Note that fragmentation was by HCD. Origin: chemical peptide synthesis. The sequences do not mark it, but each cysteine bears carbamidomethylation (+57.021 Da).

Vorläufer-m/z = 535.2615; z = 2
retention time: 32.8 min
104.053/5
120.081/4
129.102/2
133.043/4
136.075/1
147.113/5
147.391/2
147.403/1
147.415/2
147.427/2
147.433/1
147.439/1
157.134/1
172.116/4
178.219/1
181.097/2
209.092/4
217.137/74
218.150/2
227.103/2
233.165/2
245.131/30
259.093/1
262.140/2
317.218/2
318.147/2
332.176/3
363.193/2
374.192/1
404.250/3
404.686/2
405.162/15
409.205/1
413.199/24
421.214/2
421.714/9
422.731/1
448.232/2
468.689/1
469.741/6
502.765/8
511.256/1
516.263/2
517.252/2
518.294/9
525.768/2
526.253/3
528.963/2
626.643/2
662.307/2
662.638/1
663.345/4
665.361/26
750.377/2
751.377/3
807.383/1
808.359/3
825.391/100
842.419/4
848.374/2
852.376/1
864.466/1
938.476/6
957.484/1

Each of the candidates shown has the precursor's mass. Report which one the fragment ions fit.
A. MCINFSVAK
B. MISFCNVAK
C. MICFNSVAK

The peptide is MICFNSVAK (C).

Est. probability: 0.99
Peak identities: y(1) 147.11; y(2) 218.15; y(3) 317.22; y(4) 404.25; y(5) 518.29; y(6) 665.36; y(7) 825.39; y(7) 2+ 413.20; y(8) 938.48; y(8) 2+ 469.74; b(2) 245.13; b(3) 405.16; b(7) 852.38; y(1)-H2O 129.10; y(7)-H2O 807.38; y(7)-NH3 808.36; y(7)-NH3 2+ 404.69; a(2) 217.14; p-H2O 2+ 526.25; imm(M) 104.05; imm(F) 120.08; imm(C(cam)) 133.04